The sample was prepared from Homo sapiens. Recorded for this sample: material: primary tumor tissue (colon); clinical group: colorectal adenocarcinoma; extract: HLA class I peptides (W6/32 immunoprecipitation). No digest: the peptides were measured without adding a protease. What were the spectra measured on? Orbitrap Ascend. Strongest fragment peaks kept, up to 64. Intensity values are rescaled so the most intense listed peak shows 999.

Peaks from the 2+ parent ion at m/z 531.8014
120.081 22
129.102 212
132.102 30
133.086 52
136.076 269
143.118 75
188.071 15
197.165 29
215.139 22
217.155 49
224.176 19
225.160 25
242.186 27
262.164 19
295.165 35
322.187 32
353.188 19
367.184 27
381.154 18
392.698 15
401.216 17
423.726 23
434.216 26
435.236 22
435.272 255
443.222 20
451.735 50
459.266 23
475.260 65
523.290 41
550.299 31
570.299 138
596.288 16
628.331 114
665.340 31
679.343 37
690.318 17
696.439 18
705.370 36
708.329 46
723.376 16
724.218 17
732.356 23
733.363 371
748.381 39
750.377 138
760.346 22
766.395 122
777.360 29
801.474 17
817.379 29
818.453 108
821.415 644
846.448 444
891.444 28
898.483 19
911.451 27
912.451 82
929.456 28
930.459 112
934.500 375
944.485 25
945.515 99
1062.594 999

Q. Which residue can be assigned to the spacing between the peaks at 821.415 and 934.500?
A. The gap equals 113.085 and corresponds to leucine or isoleucine (L/I), which has a residue mass of 113.084.

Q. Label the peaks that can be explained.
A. 120.081 [F immonium], 132.102 [y1], 224.176 [b2-H2O], 225.160 [b2-NH3], 242.186 [b2], 367.184 [y6-NH3(2+)], 435.272 [y3], 523.290 [precursor-NH3(2+)], 550.299 [y4], 628.331 [b6], 679.343 [y5], 750.377 [y6], 821.415 [y7], 934.500 [y8], 1062.594 [precursor]

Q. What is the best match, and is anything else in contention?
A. KLAAEDFRL
Conf.: confident, 99%
Also possible: none

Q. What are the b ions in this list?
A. b2 and b6.

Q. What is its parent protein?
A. Keratin, type I cytoskeletal 20 (KRT20, P35900), residues 149 to 157.